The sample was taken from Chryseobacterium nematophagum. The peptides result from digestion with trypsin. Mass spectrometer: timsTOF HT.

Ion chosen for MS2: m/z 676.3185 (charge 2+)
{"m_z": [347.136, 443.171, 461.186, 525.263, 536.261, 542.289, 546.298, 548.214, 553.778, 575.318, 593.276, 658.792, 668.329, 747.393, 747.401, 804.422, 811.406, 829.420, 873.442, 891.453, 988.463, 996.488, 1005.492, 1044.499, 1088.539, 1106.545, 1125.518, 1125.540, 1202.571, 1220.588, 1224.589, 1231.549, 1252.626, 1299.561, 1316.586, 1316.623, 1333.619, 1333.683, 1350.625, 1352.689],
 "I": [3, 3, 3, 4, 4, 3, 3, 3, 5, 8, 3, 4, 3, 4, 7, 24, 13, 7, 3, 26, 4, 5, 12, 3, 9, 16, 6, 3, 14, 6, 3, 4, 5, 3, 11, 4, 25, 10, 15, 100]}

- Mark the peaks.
  575.318 [y5]; 747.401 [y7 +AT]; 804.422 [y8 +G]; 891.453 [y9 +S]; 1005.492 [y10 +N]; 1106.545 [y11 +T]; 553.778 [y11++]; 1220.588 [y12 +N]; 347.136 [b3 +MNT]; 461.186 [b4 +N]; 548.214 [b5 +S]; 873.442 [y9-H2O]; 988.463 [y10-NH3]; 1088.539 [y11-H2O]; 1202.571 [y12-H2O]; 443.171 [b4-H2O]

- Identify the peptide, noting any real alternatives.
  MNTNSGATTAQ(+0.98)VR
Probability correct: 95%

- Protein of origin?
  T9SS C-terminal target domain-containing protein (D1632_18005, A0A3M7L8A7), residues 168 to 180.

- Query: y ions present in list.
  y5, y7, y8, y9, y10, y11 and y12.